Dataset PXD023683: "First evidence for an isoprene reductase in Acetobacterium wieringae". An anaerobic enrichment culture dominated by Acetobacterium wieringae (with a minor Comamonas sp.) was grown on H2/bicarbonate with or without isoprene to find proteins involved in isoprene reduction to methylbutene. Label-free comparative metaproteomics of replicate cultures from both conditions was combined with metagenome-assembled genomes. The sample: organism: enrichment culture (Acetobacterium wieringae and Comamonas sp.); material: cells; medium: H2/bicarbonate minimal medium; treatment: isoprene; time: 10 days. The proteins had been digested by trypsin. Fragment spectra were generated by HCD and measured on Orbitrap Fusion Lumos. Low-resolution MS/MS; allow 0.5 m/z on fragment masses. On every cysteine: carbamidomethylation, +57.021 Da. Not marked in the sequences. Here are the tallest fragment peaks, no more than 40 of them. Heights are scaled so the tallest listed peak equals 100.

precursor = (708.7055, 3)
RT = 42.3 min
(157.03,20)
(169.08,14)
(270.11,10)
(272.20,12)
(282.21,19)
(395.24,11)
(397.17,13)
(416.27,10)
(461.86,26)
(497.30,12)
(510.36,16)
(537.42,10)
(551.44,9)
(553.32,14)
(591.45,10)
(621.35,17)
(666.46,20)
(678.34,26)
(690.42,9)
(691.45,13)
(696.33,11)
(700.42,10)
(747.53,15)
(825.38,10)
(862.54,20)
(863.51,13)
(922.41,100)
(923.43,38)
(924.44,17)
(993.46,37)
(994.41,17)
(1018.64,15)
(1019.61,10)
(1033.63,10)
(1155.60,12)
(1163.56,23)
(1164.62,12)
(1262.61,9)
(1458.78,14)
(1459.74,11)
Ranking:
1. GVDPALLPVVGIAPEWM[Oxidation]SEK, high
Mods: oxidation on M17
Calculated monoisotopic mass: 2123.0973 Da
Error: -1.2 ppm
Bonds covered: 11 of 19
Explained peaks: 696.33 is y_5+, 825.38 is y_6+ +E, 922.41 is y_7+ +P, 461.86 is y_7++, 993.46 is y_8+ +A, 497.30 is y_8++, 1163.56 is y_10+ +GI, 1262.61 is y_11+ +V, 1458.78 is y_13+ +PV, 157.03 is b_2+ +GV, 272.20 is b_3+ +D, 553.32 is b_6+ +PAL, 666.46 is b_7+ +L, 862.54 is b_9+ +PV, 1018.64 is b_11+ +VG, 678.34 is y_5-H2O+, 863.51 is b_9+ 13C, 923.43 is y_7+ 13C, 994.41 is y_8+ 13C, 1019.61 is b_11+ 13C, 1164.62 is y_10+ 13C, 1459.74 is y_13+ 13C